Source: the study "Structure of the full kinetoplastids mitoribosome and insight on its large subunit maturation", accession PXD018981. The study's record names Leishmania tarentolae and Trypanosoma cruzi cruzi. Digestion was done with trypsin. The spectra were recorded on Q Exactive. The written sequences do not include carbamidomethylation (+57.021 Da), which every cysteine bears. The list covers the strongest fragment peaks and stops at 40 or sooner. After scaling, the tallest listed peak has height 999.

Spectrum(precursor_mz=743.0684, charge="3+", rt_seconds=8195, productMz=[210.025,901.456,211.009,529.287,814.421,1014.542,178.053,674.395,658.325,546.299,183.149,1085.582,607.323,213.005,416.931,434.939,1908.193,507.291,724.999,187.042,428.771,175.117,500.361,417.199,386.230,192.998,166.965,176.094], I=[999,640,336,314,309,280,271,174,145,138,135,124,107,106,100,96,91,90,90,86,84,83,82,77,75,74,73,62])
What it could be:
  ERLFKPLEEALSGVEPWAR	99%
Elemental formula: C102H159N27O29 | Precursor mass error: +1.6 ppm | Explained intensity: 47% | Cleavages seen: 11 of 18 | Observed mass: 2226.183 Da
Annotation:
y1 175.117
b6^2+ 386.230
b8^2+ 507.291
y4 529.287
b4 546.299
b10^2+ 607.323
y5 658.325
b5 674.395
y7 814.421
y8 901.456
y9 1014.542
y10 1085.582